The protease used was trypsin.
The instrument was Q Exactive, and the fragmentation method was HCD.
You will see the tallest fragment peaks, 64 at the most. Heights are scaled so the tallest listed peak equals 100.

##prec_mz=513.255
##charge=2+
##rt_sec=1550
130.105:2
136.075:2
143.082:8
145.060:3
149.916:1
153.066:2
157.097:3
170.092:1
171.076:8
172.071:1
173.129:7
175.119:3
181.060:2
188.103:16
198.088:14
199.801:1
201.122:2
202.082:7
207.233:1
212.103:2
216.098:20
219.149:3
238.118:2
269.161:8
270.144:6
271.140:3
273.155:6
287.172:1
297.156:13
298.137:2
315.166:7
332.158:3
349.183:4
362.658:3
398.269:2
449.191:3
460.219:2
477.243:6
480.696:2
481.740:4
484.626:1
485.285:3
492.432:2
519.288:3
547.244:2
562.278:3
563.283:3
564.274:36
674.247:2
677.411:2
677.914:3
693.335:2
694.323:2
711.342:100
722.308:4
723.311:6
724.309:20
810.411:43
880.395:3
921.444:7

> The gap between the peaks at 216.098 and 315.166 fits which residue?
Gap 99.068: valine (V), residue mass 99.068.

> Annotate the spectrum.
y1 +R 175.119
y3 +SS 349.183
y4 +Q 477.243
y5 +S 564.274
y6 +F 711.342
y7 +V 810.411
b2 +NT 216.098
b3 +V 315.166
y3-NH3 332.158
y4-NH3 460.219
y5-NH3 547.244
y6-H2O 693.335
b2-H2O 198.088
b3-H2O 297.156
b3-NH3 298.137
a2 188.103
a3 287.172
int(TV-CO) 173.129
int(TV) 201.122

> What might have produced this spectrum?
- NTVFSQSSR	0.99
Likely co-fragmented peptide: SGGVC[Carbamidomethyl]LNC[Carbamidomethyl]R [z=2] - b2 145.060, b3 202.082, y3 449.191, y4 562.278, y5 722.308